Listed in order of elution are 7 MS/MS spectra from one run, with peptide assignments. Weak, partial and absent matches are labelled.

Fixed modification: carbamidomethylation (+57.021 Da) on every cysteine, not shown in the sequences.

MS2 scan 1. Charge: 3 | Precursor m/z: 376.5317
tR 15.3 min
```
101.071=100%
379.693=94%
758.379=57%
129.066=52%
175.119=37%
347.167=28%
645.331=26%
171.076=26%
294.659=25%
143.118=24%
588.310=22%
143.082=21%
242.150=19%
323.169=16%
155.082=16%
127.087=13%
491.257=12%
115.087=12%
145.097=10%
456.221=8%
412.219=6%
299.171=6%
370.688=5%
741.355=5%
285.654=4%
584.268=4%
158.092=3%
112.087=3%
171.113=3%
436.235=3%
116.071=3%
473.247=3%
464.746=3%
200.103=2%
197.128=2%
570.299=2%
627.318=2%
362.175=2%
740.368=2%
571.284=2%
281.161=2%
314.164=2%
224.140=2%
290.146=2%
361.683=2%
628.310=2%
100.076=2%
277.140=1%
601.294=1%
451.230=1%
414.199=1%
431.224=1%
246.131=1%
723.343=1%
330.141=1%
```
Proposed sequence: GAAGLP[Oxidation]GP[Oxidation]KGDR, probability 35% or GAAGIP[Oxidation]GP[Oxidation]KGDR, probability 35%
These differ only by I and L, which have the same mass.
Measured neutral mass: 1126.573 Da
Annotation (top candidate): 101.071 is a2 | 112.087 is immonium R-NH3 | 115.087 is int AA-CO | 129.066 is b2 | 143.082 is int AA | 143.118 is int GL-CO | 158.092 is y1-NH3 | 171.076 is int P[Oxidation]G | 171.113 is int GL | 175.119 is y1 | 200.103 is b3 | 242.150 is int P[Oxidation]K | 285.654 is y5-H2O++ | 290.146 is y2 | 294.659 is y5++ | 299.171 is int GP[Oxidation]K | 314.164 is y6-H2O++ | 323.169 is y6++ | 330.141 is y3-NH3 | 347.167 is y3 | 370.688 is y7-H2O++ | 379.693 is y7++ | 412.219 is int P[Oxidation]GP[Oxidation]K | 414.199 is int P[Oxidation]KGD | 436.235 is y8++ | 464.746 is y9++ | 491.257 is y10-H2O++ | 570.299 is y5-H2O | 571.284 is y5-NH3 | 584.268 is int P[Oxidation]GP[Oxidation]KGD | 588.310 is y5 | 627.318 is y6-H2O | 628.310 is y6-NH3 | 645.331 is y6 | 740.368 is y7-H2O | 741.355 is y7-NH3 | 758.379 is y7

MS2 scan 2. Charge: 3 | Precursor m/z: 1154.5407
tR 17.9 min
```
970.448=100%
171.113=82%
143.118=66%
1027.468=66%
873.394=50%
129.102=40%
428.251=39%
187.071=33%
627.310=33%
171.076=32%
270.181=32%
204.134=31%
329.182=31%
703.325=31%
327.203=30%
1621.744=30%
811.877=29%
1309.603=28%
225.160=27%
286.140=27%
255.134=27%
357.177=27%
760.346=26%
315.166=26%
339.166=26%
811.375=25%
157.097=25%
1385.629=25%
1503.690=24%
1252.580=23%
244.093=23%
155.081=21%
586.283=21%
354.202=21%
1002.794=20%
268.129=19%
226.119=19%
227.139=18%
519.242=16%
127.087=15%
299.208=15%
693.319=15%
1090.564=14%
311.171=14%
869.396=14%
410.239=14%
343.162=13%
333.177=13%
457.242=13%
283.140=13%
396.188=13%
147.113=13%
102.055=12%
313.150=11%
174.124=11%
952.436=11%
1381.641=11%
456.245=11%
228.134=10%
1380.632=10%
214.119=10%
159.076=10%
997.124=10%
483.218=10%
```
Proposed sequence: no confident match
Measured neutral mass: 3460.600 Da

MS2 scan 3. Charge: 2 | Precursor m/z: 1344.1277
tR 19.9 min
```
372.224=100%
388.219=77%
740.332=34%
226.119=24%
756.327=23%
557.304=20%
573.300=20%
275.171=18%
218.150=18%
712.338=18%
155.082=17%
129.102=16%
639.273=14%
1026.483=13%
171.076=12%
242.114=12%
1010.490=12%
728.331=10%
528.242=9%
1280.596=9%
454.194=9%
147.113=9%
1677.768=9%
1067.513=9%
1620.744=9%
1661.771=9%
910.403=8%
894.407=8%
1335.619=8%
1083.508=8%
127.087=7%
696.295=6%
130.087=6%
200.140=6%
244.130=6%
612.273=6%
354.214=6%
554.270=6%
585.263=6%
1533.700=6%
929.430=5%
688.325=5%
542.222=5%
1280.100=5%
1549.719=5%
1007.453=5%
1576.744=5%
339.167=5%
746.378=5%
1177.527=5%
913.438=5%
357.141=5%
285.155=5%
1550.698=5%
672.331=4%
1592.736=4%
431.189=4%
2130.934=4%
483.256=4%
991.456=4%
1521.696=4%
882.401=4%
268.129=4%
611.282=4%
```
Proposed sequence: GAPGDRGEP[Oxidation]GPP[Oxidation]GPAGFAGPP[Oxidation]GADGQPGAK, probability 55% or GAP[Oxidation]GDRGEPGPP[Oxidation]GPAGFAGPP[Oxidation]GADGQPGAK, probability 10%
The fragments leave the site open.
Measured neutral mass: 2686.241 Da
Annotation (top candidate): 127.087 is int PG-CO | 129.102 is y1-H2O | 130.087 is y1-NH3 | 147.113 is y1 | 155.082 is int PG | 171.076 is int P[Oxidation]G | 200.140 is y2-H2O | 218.150 is y2 | 226.119 is b3 | 242.114 is int P[Oxidation]GA | 268.129 is int P[Oxidation]GP | 275.171 is y3 | 339.167 is int P[Oxidation]GPA | 354.214 is y4-H2O | 357.141 is int GEP[Oxidation]G | 372.224 is y4 | 454.194 is int PP[Oxidation]GAD | 483.256 is y5-NH3 | 542.222 is int P[Oxidation]GADGQ | 554.270 is b6 | 557.304 is y6 | 612.273 is int PGDRGE | 672.331 is y7 | 712.338 is a8 | 740.332 is b8 | 882.401 is a10 | 910.403 is b10 | 913.438 is y10 | 1007.453 is b11 | 1010.490 is y11 | 1067.513 is y12 | 1177.527 is b13 | 1280.100 is y28++ | 1280.596 is y28++ isotope | 1335.619 is prec-NH3++ | 1592.736 is a18 | 1620.744 is b18 | 1677.768 is b19 | 2130.934 is b24

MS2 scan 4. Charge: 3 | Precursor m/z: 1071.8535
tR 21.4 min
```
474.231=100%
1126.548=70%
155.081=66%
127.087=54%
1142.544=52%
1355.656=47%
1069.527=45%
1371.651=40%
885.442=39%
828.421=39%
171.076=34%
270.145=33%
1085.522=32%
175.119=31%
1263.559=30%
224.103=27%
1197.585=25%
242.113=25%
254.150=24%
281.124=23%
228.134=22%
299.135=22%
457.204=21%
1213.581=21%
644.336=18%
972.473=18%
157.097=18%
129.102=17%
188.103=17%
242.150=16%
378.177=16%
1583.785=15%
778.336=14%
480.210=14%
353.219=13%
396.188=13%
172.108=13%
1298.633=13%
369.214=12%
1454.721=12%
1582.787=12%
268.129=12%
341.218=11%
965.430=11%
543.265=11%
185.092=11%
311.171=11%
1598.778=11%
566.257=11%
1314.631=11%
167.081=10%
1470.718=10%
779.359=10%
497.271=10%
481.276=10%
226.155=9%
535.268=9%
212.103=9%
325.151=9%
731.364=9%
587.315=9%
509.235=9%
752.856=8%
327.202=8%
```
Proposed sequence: GPSGPP[Oxidation]GPDGNKGEP[Oxidation]GVVGAVGTAGPSGPSGLP[Oxidation]GER, probability 70%
Measured neutral mass: 3212.539 Da
Annotation: 127.087 is a2 | 129.102 is int GV-CO | 155.081 is b2 | 157.097 is int GV | 167.081 is int PS-H2O | 171.076 is int P[Oxidation]G | 175.119 is y1 | 185.092 is int PS | 224.103 is b3-H2O | 228.134 is int VGA | 242.113 is b3 | 268.129 is int GPP[Oxidation] | 270.145 is int P[Oxidation]GV | 281.124 is b4-H2O | 299.135 is b4 | 325.151 is int GPP[Oxidation]G | 327.202 is int VVGA | 369.214 is int P[Oxidation]GVV | 378.177 is b5-H2O | 396.188 is b5 | 457.204 is y4-NH3 | 474.231 is y4 | 480.210 is int PP[Oxidation]GPD | 497.271 is int P[Oxidation]GVVGA | 509.235 is b6 | 535.268 is y11++ | 566.257 is b7 | 587.315 is y5 | 644.336 is y6 | 731.364 is y7 | 778.336 is b9 | 828.421 is y8 | 885.442 is y9 | 972.473 is y10 | 1069.527 is y11 | 1126.548 is y12 | 1197.585 is y13 | 1263.559 is b14 | 1298.633 is y14 | 1355.656 is y15 | 1454.721 is y16 | 1582.787 is y18 | 1583.785 is y18 isotope

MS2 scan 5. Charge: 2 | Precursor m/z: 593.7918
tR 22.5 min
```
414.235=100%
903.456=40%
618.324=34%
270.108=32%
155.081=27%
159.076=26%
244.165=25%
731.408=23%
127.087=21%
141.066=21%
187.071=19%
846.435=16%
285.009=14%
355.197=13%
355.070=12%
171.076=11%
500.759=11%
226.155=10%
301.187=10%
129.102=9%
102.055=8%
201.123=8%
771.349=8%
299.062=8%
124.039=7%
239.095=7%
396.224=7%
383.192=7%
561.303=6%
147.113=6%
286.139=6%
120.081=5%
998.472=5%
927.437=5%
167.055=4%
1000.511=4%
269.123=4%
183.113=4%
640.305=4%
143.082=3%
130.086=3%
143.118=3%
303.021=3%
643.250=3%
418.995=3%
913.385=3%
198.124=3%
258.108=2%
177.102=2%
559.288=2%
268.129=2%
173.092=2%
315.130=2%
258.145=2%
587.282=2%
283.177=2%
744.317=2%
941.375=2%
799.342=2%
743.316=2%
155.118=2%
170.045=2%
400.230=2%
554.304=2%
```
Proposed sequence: GEPGP[Oxidation]M[Oxidation]GIP[Oxidation]GVK, probability 35%
Measured neutral mass: 1185.569 Da
Annotation: 102.055 is immonium E | 129.102 is y1-H2O | 130.086 is y1-NH3 | 147.113 is y1 | 159.076 is a2 | 187.071 is b2 | 268.129 is int PGP[Oxidation] | 500.759 is y10++ | 846.435 is y8 | 903.456 is y9 | 1000.511 is y10

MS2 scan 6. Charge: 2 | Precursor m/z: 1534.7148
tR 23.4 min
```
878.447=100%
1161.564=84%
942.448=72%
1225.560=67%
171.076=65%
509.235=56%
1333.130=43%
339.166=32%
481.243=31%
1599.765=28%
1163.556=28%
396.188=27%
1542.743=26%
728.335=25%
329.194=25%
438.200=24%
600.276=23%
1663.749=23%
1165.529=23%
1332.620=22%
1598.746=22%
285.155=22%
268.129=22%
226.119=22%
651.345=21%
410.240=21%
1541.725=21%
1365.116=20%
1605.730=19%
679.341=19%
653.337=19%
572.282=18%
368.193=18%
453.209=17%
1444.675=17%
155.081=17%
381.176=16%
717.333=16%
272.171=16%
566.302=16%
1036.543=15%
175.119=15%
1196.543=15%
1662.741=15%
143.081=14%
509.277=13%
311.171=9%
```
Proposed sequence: GLP[Oxidation]GPP[Oxidation]GAP[Oxidation]GPQGFQGPPGEPGEPGASGPM[Oxidation]GPR, probability 30%
Measured neutral mass: 3067.415 Da
Annotation: 175.119 is y1 | 226.119 is int PGA | 268.129 is int P[Oxidation]GP | 272.171 is y2 | 329.194 is y3 | 339.166 is int PP[Oxidation]GA | 381.176 is int P[Oxidation]GPP[Oxidation] | 396.188 is int P[Oxidation]GPQ | 438.200 is int P[Oxidation]GPP[Oxidation]G | 453.209 is int P[Oxidation]GPQG | 509.235 is int P[Oxidation]GPP[Oxidation]GA | 566.302 is y6-CH4SO | 600.276 is int P[Oxidation]GPQGF | 651.345 is a8 | 653.337 is y7-CH4SO | 679.341 is b8 | 717.333 is y7 | 878.447 is y10-CH4SO | 942.448 is y10 | 1161.564 is y13-CH4SO | 1225.560 is y13 | 1444.675 is y16-CH4SO | 1541.725 is y17-CH4SO | 1542.743 is b17-H2O | 1598.746 is y18-CH4SO | 1605.730 is y17 | 1662.741 is y18 | 1663.749 is y18 isotope

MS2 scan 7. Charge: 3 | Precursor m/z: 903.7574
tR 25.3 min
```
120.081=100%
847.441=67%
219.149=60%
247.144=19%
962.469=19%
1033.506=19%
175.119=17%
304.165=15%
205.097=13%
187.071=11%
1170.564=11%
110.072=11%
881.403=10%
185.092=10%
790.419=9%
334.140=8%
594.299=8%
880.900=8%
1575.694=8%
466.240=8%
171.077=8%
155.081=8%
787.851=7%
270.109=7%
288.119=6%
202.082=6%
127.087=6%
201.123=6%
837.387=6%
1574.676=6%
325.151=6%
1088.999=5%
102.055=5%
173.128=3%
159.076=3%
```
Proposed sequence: VFGETTNSLSVAW[Dioxidation]DHADGPVQQYR, probability 85%
Precursor mass error: +1.4 ppm | Protein match: Collagen alpha-1(XII) chain (COL12A1, Q99715) | Measured neutral mass: 2708.250 Da | Residues the ladder does not order: V1-F2, E4-L9, A12-D14, P19-V20, Q22-Y23
Annotation: 102.055 is immonium E | 110.072 is immonium H | 120.081 is immonium F | 127.087 is int GP-CO | 155.081 is int GP | 159.076 is int GE-CO | 173.128 is int SL-CO | 175.119 is y1 | 187.071 is int GE | 201.123 is int SL | 202.082 is int NS | 205.097 is int FG | 219.149 is a2 | 247.144 is b2 | 270.109 is int DGP | 288.119 is int GET | 304.165 is b3 | 334.140 is int FGE | 466.240 is y3 | 594.299 is y4 | 787.851 is y13++ | 790.419 is y6 | 837.387 is y14++ | 847.441 is y7 | 880.900 is y15++ | 881.403 is y15++ isotope | 962.469 is y8 | 1033.506 is y9 | 1170.564 is y10

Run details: Taxonomy: Homo sapiens. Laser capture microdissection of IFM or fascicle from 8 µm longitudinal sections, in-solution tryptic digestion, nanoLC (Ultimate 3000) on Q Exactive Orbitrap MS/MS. Sample details: material: anterior tibialis tendon; extract: fascicle (laser capture). Protein digestion was performed with trypsin. Acquisition instrument: Q Exactive.